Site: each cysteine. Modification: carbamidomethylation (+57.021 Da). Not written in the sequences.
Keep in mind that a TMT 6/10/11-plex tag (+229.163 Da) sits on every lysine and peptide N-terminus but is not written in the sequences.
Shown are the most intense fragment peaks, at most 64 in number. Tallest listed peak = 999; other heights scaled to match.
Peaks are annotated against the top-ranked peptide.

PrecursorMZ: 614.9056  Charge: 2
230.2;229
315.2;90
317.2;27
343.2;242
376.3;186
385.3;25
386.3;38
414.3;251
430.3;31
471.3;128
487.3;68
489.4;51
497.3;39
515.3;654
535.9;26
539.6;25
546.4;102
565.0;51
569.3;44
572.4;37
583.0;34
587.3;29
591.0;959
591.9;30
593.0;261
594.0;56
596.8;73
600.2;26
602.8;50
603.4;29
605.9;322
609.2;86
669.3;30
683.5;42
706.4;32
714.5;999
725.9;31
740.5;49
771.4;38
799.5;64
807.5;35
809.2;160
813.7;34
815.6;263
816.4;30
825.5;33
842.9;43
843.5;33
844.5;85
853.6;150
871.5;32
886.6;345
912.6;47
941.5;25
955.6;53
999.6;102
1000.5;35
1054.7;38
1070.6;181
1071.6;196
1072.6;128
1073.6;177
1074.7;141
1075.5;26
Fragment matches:
315.2 → a1
343.2 → b1
376.3 → y1
386.3 → a2
414.3 → b2
471.3 → y2-H2O
487.3 → a3
489.4 → y2
497.3 → b3-H2O
515.3 → b3
546.4 → y3
605.9 → p-H2O++
683.5 → b5
714.5 → y5
740.5 → b6
815.6 → y6
816.4 → y6 isotope
825.5 → a7
853.6 → b7
886.6 → y7
Sequences that fit:
* LATPAGLK | 99%
Theoretical neutral mass: 1227.7957 Da
Precursor mass error: +0.8 ppm
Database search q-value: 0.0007
Protein match: DNA polymerase delta subunit 3 (POLD3, Q15054)

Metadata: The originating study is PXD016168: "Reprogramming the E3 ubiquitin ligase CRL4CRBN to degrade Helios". The sample comes from Homo sapiens. Recorded for this sample: run type: fraction series; strain: Jurkat; material: cells; health: T-cell acute lymphoblastic leukemia cell line; time: 4 hours; tmt channels: vehicle (DMSO) x3, ALV1 1 µM, ALV2 1 µM; fraction: 3. Digestion enzyme: trypsin. The instrument was Orbitrap Fusion Lumos, and the fragmentation method was CID. Fragment m/z values are accurate only to about 0.5.